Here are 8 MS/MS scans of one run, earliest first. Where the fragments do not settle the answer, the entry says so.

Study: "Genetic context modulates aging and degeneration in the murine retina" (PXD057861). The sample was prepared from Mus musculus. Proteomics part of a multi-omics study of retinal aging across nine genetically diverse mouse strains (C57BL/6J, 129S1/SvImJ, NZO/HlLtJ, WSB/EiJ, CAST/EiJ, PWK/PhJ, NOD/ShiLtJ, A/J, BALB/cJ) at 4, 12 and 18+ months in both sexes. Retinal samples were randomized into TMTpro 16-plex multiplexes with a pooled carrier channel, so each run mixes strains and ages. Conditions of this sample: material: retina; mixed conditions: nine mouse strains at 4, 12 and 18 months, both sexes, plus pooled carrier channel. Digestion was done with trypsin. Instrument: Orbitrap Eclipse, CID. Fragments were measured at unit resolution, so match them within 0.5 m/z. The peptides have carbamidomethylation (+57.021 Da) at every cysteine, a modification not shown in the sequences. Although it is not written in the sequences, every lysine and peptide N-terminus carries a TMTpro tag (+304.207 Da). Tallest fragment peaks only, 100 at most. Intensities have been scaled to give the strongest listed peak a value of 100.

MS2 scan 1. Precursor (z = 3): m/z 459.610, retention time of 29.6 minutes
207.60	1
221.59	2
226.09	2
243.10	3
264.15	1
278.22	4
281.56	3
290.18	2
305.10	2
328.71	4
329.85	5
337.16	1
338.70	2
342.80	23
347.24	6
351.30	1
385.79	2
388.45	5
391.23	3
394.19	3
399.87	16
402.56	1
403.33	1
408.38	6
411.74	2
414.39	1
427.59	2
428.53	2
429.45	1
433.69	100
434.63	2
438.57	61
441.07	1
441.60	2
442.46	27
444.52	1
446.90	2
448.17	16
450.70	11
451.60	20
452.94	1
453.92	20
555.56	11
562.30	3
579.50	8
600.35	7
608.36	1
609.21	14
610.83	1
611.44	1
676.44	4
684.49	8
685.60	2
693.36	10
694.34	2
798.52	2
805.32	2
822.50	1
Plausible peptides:
  HIENGAK	fairly high
Marked peaks: b1 (442.46), b3++ (342.80), precursor-H2O+++ (453.92), y1 (451.60), b4++ (399.87), b2 (555.56), y4 (693.36), b3 (684.49), y3 (579.50), b4 (798.52), b5++ (428.53), b3 13C (685.60), y4 13C (694.34)

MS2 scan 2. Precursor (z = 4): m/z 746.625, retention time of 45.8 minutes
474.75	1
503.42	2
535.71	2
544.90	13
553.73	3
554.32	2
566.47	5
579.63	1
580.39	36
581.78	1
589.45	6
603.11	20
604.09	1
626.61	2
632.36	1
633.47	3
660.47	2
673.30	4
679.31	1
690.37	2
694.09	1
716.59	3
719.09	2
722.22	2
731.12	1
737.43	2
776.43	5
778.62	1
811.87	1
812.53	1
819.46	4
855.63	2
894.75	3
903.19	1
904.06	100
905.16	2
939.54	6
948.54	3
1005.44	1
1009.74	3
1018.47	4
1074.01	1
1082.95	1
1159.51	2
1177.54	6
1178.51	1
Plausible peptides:
  QEAGEEGTAPSAN(+0.98)GDTKVEEAQR	fairly high
Marked peaks: y14++ (904.06), b9-H2O++ (580.39), y14+++ (603.11), b8-H2O++ (544.90), y15++ (939.54), b9 (1177.54), y11++ (776.43), b5 (819.46), y17++ (1018.47), b6 (948.54), b3 (633.47), y17-H2O++ (1009.74), y13++ (855.63), y10++ (719.09), y4 (503.42), b9 13C (1178.51)

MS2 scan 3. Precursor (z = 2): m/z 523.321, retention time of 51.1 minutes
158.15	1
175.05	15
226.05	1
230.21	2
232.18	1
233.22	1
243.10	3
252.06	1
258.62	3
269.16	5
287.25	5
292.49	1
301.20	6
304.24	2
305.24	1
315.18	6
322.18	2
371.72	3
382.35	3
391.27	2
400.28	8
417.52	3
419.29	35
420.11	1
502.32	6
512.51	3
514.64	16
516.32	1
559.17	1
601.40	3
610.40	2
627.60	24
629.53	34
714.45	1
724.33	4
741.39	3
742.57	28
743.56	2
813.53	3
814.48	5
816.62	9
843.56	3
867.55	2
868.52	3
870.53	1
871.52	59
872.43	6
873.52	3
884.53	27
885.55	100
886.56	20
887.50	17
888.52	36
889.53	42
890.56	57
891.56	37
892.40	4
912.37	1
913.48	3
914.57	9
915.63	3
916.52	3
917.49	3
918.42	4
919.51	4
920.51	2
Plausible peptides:
  GGIPIER	high
Marked peaks: b6 (871.52), b2 (419.29), b4 (629.53), b5 (742.57), y5 (627.60), precursor-H2O++ (514.64), y1 (175.05), y3-NH3 (400.28), b6 13C (872.43), y2-NH3 (287.25), y3 (417.52), a6 (843.56), y5-NH3 (610.40), y2 (304.24), b5 13C (743.56), b2 13C (420.11)

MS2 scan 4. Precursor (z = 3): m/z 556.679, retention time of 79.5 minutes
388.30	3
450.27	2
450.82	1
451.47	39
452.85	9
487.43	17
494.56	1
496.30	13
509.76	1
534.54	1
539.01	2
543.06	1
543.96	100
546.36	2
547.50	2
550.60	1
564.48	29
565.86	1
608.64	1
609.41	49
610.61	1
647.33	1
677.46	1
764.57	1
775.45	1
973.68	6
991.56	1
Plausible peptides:
  TQLQESLLK	high
Marked peaks: b7-H2O++ (543.96), b8++ (609.41), y1 (451.47), y2 (564.48), b6-H2O++ (487.43), b6++ (496.30), b5++ (452.85), b6-H2O (973.68), b4++ (388.30), b6 (991.56), b4 (775.45), y4 (764.57)

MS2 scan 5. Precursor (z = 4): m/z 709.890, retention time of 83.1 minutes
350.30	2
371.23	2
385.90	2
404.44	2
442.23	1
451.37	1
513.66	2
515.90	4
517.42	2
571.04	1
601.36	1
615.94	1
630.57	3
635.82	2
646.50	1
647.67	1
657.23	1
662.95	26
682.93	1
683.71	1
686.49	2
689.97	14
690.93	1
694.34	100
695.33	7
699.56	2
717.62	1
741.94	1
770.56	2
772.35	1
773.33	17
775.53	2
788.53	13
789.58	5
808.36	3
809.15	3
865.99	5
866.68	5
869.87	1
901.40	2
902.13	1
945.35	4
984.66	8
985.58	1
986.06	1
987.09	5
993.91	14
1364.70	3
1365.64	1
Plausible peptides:
  PEVKPSDSQTSVAIADLEWR	low
Marked peaks: b3 (630.57)

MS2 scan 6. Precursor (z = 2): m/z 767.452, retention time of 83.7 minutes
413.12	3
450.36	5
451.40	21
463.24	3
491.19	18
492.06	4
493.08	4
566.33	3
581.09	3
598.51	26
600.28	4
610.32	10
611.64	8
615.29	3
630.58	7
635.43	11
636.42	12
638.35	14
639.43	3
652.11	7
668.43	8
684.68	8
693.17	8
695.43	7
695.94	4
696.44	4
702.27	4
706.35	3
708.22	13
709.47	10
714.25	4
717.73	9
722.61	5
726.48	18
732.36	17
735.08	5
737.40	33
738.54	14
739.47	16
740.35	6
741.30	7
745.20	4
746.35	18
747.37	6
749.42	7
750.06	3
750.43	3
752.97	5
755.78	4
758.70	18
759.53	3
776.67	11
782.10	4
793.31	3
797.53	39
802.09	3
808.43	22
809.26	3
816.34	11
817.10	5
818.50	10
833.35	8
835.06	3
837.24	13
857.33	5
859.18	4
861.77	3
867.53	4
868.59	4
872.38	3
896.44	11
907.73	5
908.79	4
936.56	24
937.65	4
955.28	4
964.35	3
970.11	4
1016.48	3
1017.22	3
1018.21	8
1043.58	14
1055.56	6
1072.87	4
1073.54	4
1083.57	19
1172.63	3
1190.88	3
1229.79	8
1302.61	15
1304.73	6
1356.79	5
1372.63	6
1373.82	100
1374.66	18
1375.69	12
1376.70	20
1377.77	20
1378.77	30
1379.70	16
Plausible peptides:
  GEFVAQFK	high
Marked peaks: y4 (797.53), b4 (737.40), y2 (598.51), b6 (936.56), b5 (808.43), y1 (451.40), b7 (1083.57), y3 (726.48), precursor-H2O++ (758.70), b2 (491.19), b3 (638.35), y6 (1043.58), b4 13C (738.54), y5 (896.44), y3-NH3 or a4 (709.47), a3 (610.32), a7 (1055.56), b6 13C (937.65), b2 13C (492.06), a2 (463.24), b3 13C (639.43), y7 (1172.63), b5 13C (809.26)

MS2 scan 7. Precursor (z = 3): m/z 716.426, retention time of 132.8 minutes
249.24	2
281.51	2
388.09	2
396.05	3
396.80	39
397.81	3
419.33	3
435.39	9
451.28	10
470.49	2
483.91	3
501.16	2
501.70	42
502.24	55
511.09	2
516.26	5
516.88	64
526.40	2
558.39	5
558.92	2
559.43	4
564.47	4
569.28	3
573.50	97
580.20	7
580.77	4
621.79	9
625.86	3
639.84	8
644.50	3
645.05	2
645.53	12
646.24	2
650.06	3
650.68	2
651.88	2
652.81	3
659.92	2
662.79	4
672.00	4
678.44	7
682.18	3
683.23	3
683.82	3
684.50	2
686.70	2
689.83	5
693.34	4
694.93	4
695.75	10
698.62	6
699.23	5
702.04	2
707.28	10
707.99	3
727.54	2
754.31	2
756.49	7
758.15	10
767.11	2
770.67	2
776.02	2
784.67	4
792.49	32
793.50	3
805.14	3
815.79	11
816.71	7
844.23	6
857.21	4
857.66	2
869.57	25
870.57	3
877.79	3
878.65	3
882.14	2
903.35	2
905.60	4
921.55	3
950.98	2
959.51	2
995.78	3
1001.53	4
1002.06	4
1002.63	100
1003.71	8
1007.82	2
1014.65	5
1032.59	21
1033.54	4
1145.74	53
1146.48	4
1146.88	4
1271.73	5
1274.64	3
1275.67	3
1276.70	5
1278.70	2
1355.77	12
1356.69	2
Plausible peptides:
  LD(-18.01)QLIYIPLPDEK	fairly high
Marked peaks: y6 (1002.63), b7++ (573.50), b6++ (516.88), y6++ (502.24), b7 (1145.74), y4++ (396.80), y4 (792.49), b5 (869.57), b6 (1032.59), b9 (1355.77), y1 (451.28), b8++ (621.79), b5++ (435.39), y6 13C (1003.71), b4 (756.49), b6-H2O (1014.65), y7++ (558.39), y5 (905.60), b6 13C (1033.54), y4 13C (793.50), b5 13C (870.57), y8 (1278.70), b9 13C (1356.69)

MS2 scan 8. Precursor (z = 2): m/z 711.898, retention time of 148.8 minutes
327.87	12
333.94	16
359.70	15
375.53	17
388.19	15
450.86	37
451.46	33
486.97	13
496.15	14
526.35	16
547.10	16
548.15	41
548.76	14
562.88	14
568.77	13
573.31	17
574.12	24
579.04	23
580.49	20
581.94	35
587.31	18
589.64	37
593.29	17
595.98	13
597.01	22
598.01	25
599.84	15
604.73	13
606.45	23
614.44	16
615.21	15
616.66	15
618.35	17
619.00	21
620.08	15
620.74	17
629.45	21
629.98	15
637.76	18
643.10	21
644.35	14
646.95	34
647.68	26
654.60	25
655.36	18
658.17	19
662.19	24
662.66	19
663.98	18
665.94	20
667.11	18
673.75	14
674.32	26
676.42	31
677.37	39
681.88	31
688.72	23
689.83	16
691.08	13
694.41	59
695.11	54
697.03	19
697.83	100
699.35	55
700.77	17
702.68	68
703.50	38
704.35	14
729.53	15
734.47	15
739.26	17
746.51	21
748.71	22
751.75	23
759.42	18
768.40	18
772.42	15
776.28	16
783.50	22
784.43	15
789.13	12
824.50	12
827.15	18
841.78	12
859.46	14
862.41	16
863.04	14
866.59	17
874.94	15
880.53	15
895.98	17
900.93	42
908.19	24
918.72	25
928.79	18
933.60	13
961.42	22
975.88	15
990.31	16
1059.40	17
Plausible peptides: no peptide assigned